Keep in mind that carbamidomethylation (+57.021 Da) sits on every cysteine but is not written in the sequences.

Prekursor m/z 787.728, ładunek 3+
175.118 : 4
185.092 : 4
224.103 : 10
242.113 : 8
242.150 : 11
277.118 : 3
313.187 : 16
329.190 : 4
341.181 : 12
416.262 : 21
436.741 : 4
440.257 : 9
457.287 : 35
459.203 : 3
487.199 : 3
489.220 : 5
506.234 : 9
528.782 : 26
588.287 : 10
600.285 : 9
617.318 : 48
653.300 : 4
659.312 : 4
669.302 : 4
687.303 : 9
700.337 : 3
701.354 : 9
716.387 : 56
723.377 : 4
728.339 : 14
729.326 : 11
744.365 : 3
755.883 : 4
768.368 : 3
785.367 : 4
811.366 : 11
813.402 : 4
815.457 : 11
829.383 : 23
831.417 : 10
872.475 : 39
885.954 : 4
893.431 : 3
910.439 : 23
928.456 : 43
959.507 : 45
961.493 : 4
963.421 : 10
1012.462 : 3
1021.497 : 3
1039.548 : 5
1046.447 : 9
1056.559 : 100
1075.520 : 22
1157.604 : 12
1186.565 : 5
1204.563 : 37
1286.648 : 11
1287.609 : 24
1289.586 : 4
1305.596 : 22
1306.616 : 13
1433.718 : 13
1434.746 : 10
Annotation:
- 457.29: y4
- 617.32: y5
- 716.39: y6
- 815.46: y7
- 872.48: y8
- 436.74: y8++
- 959.51: y9
- 1056.56: y10
- 528.78: y10++
- 1157.60: y11
- 1286.65: y12
- 1433.72: y13
- 885.95: y16++
- 242.15: b3
- 728.34: b7
- 829.38: b8
- 928.46: b9
- 1075.52: b10
- 1204.56: b11
- 440.26: y4-NH3
- 600.29: y5-NH3
- 811.37: b8-H2O
- 910.44: b9-H2O
- 1287.61: b12-H2O
- 700.34: a7
- 185.09: int PS
- 224.10: int PSG-H2O
- 242.11: int PSG
- 277.12: int FE
- 341.18: int PSGV
Possible sequences:
#1 AAVYADHTVFETPSGVVCPGRK, 98%
Elemental formula: C104H161N29O32S
Calculated monoisotopic mass: 2360.1583 Da
Organism: Mytilus edulis

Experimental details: This sample is of Mytilus edulis origin. Conditions of this sample: material: digestive gland mitochondria; extract: phosphoprotein enrichment; treatment: normoxic control. Protease: trypsin. MS used: Q Exactive.